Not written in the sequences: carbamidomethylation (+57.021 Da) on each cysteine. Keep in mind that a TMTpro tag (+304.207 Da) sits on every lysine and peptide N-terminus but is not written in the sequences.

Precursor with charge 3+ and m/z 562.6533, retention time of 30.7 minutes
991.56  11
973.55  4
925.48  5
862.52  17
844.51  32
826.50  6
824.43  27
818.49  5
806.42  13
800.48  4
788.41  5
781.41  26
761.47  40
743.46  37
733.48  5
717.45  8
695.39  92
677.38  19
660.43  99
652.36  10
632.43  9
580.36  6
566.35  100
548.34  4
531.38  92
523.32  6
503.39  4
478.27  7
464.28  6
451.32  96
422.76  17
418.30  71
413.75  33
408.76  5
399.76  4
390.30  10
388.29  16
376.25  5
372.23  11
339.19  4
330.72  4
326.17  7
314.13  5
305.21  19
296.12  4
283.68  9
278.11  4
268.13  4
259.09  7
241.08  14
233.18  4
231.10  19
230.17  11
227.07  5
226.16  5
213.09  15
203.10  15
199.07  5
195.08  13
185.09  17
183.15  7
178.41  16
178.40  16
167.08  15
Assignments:
mz,ion
451.32,y1
226.16,y1^2
566.35,y2
283.68,y2^2
695.39,y3
824.43,y4
925.48,y5
418.30,b1
531.38,b2
660.43,b3
761.47,b4
862.52,b5
991.56,b6
548.34,y2-H2O
677.38,y3-H2O
339.19,y3-H2O^2
806.42,y4-H2O
743.46,b4-H2O
844.51,b5-H2O
973.55,b6-H2O
390.30,a1
503.39,a2
632.43,a3
733.48,a4
185.09,int. TT-H2O
203.10,int. TT
213.09,int. ET-H2O
231.10,int. ET
241.08,int. EE-H2O
259.09,int. EE
305.21,cleaved tag
Assignment: LLETTEEDK
Match probability: 0.99
Modified residues: only the fixed ones | Theoretical neutral mass: 1684.9380 Da | Precursor mass error: +0.0 ppm | Intensity explained: 75% | Bond coverage: 8 of 8 | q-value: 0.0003 | Taxon: Homo sapiens | Neutral mass: 1684.938 Da | Order not shown by the fragments: none

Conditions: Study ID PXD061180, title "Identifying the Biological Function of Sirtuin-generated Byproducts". Origin (species): Homo sapiens. Conditions of this sample: strain: HCT116; material: cell lysate; extract: soluble fraction after 48-58 °C heat gradient; multiplexed treatments: water control, O-acetyl-ADP-ribose, ADP-ribose, nicotinamide, NAD, AMP (1 mM each). Protease for the digest: trypsin. How were the spectra acquired? On Orbitrap Fusion Lumos, using HCD.